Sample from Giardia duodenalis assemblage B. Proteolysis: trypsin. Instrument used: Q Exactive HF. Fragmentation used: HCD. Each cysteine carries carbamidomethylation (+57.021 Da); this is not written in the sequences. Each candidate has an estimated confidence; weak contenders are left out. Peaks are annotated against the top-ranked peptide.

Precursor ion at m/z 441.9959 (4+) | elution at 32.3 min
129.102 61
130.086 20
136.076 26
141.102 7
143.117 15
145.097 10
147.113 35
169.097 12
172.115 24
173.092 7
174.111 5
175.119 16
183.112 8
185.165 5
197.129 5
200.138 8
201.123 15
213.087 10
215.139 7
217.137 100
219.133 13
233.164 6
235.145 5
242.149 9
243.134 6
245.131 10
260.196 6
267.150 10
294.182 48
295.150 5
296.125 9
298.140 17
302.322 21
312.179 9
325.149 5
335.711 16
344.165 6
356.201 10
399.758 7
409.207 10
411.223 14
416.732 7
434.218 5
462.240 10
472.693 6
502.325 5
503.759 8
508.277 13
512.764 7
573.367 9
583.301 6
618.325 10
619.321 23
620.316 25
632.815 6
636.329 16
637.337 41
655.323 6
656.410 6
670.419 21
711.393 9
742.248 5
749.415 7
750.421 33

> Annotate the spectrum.
* 147.113 = y1+
* 260.196 = y2+
* 502.325 = y4+
* 573.367 = y5+
* 670.419 = y6+
* 335.711 = y6++
* 711.393 = b6+
* 356.201 = b6++
* 462.240 = b8++
* 512.764 = b9++
* 129.102 = y1-H2O+
* 130.086 = y1-NH3+
* 503.759 = b9-H2O++

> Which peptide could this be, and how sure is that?
KFLHANPDTAPAELLK 0.99

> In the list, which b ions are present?
b6, b8 and b9.

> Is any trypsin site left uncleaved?
The number of missed sites is 1: after K1.

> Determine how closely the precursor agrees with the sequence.
m/z calculated: 441.9965. Resulting error: -1.4 ppm.